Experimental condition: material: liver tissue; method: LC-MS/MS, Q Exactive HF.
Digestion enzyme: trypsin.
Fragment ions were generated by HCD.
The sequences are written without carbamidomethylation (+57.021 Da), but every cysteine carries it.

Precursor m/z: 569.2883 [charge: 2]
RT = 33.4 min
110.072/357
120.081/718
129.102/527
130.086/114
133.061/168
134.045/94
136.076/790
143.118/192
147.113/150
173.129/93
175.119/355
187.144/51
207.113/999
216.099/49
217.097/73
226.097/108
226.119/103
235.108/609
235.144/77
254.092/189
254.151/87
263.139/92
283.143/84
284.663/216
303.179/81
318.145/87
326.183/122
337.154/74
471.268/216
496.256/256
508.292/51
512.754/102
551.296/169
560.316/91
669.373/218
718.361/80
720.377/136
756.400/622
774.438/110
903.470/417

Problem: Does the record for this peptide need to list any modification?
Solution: No, none.

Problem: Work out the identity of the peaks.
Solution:
ion	m/z
y_1	175.119
y_2	303.179
y_4	471.268
y_5++	284.663
y_6	669.373
y_7	756.400
y_8	903.470
b_2	235.108
y_5-NH3	551.296
y_6-H2O++	326.183
b_2-H2O	217.097
a_2	207.113
immonium F	120.081
immonium Y	136.076

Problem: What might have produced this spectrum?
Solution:
#1 AYFSTPPAQR: confident, 99%

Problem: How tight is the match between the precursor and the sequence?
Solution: The calculated value is m/z 569.2880, and the resulting error is +0.5 ppm.